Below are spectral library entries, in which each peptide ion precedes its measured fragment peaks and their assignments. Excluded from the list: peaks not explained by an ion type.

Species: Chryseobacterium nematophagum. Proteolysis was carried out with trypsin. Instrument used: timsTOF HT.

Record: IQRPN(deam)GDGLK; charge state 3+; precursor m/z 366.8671
m/z:811.408; height:1000; assignment:a8 | m/z:985.507; height:808; assignment:y9 | m/z:497.246; height:631; assignment:QRPN(deam) internal | m/z:967.490; height:611; assignment:y9-H2O | m/z:489.269; height:433; assignment:y5 | m/z:701.343; height:424; assignment:y7 | m/z:839.405; height:367; assignment:b8 | m/z:317.216; height:304; assignment:y3 |
m/z:822.381; height:269; assignment:b8-NH3 | m/z:604.287; height:222; assignment:y6 | m/z:442.157; height:207; assignment:PN(deam)GDG internal | m/z:432.251; height:160; assignment:y4 | m/z:385.134; height:112; assignment:PN(deam)GD internal
Assignment confidence: 0.95

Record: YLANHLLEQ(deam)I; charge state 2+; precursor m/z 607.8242
m/z:954.507; height:1000; assignment:b8 | m/z:712.375; height:779; assignment:b6 | m/z:1083.546; height:716; assignment:b9 | m/z:599.298; height:697; assignment:b5 | m/z:938.496; height:590; assignment:y8 | m/z:825.454; height:543; assignment:b7 | m/z:571.301; height:363; assignment:a5 | m/z:436.231; height:312; assignment:LANH internal |
m/z:1051.587; height:296; assignment:y9 | m/z:684.385; height:236; assignment:a6 | m/z:920.485; height:232; assignment:y8-H2O | m/z:323.147; height:165; assignment:ANH internal | m/z:477.754; height:155; assignment:b8++ | m/z:867.451; height:116; assignment:y7 | m/z:243.133; height:112; assignment:y2-H2O
Assignment confidence: 0.99

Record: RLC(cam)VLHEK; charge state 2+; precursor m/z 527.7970
m/z:1054.582; height:1000; assignment:precursor | m/z:642.375; height:492; assignment:b5 | m/z:779.434; height:240; assignment:b6 | m/z:614.381; height:176; assignment:a5 | m/z:908.477; height:173; assignment:b7 | m/z:751.440; height:101; assignment:a6 | m/z:880.481; height:58; assignment:y7-H2O | m/z:762.408; height:49; assignment:b6-NH3 |
m/z:413.216; height:46; assignment:y3 | m/z:276.154; height:37; assignment:y2 | m/z:518.791; height:36; assignment:precursor-H2O++ | m/z:625.349; height:30; assignment:b5-NH3 | m/z:395.203; height:28; assignment:y3-H2O | m/z:511.274; height:26; assignment:b4-H2O | m/z:430.224; height:24; assignment:b3 | m/z:413.196; height:18; assignment:b3-NH3 |
m/z:898.485; height:16; assignment:y7 | m/z:512.264; height:14; assignment:b4-NH3 | m/z:258.146; height:13; assignment:y2-H2O | m/z:785.408; height:12; assignment:y6
Assignment confidence: 0.99